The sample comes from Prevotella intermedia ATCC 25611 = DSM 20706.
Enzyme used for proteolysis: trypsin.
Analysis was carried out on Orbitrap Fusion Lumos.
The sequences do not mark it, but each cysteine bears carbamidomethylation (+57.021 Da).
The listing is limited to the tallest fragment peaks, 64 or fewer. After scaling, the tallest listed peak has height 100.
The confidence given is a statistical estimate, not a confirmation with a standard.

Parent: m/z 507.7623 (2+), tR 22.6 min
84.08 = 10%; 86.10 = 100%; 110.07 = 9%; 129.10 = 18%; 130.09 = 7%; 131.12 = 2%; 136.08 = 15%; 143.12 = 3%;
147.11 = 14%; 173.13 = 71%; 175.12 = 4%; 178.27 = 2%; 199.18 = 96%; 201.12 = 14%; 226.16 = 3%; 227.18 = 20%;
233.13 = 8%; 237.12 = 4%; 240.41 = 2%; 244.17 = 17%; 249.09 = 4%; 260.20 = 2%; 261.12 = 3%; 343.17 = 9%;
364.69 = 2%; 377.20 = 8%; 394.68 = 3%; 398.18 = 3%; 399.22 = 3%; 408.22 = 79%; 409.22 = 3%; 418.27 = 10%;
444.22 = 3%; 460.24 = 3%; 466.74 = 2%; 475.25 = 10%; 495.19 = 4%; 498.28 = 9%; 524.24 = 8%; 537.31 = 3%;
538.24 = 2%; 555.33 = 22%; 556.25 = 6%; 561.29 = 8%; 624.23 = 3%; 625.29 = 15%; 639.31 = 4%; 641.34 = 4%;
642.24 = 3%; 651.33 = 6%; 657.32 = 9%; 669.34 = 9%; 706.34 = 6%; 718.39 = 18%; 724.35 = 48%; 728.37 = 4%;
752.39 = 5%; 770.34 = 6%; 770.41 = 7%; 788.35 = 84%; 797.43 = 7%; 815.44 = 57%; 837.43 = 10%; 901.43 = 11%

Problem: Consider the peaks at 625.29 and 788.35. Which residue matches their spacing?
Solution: The spacing of 163.06 matches tyrosine (Y), whose residue mass is 163.06.

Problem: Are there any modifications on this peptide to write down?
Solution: Yes. The peptide carries the following: oxidation on M5.

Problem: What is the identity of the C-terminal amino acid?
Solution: K (lysine).

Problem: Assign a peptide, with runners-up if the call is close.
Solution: IIYTM[Oxidation]TEK, 99%

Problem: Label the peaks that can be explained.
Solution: imm(K-NH3) 84.08, imm(L/I) 86.10, y1-H2O 129.10, y1-NH3 130.09, imm(Y) 136.08, y1 147.11, a2 199.18, b2 227.18, int. TM[Oxidation] 249.09, y3 377.20, y6²⁺ 394.68, y4-CH4SO 460.24, y4 524.24, y5-CH4SO 561.29, y5 625.29, y6-CH4SO 724.35, y6-H2O 770.34, y6 788.35, y7-CH4SO 837.43, y7 901.43
Probable co-eluting peptide: SLPYHGTIK [z=2] - b2 201.12, y2 260.20, y4 418.27, y5 555.33, y6 718.39, y7 815.44